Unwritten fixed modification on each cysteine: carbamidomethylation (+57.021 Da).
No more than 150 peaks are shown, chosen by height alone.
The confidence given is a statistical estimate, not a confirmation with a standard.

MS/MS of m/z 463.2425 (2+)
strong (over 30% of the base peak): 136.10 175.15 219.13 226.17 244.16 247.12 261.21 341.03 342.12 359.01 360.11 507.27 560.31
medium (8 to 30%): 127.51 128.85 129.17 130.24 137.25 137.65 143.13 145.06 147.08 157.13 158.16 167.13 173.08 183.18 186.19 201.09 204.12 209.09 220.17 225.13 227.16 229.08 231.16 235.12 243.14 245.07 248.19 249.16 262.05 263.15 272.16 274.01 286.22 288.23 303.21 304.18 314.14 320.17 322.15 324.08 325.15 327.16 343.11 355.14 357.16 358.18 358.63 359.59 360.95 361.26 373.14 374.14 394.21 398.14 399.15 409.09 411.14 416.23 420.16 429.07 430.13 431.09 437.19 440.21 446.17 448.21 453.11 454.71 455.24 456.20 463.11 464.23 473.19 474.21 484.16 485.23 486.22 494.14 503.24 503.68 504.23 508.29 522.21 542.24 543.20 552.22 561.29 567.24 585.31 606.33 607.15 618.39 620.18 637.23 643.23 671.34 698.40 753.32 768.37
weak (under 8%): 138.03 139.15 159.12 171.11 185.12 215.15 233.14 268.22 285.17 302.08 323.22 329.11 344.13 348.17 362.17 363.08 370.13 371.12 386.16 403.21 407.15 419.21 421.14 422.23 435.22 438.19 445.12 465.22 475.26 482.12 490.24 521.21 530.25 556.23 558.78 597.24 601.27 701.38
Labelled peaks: 147.08 y1 +K; 261.21 y2 +N; 507.27 y4 +FV; 606.33 y5 +V; 753.32 y6 +F; 173.08 b2 +GD; 320.17 b3 +F; 419.21 b4 +V; 490.24 y4-NH3; 302.08 b3-H2O; 145.06 a2; 508.29 y4 iso1; 607.15 y5 iso1
Best match: GDFVFVNK
Probability correct: 99%
Close rivals: none found
Modifications: none; Formula: C44H64N10O12; Monoisotopic mass: 924.4705 Da; Mass error: -0.1 ppm; Backbone bonds with an ion: 5 of 7

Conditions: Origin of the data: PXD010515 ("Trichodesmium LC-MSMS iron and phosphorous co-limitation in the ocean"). Taxonomy: Trichodesmium erythraeum IMS101. Sample conditions: strain: IMS101. Enzyme used for proteolysis: trypsin. MS used: Orbitrap Fusion. Fragment m/z values are accurate only to about 0.5.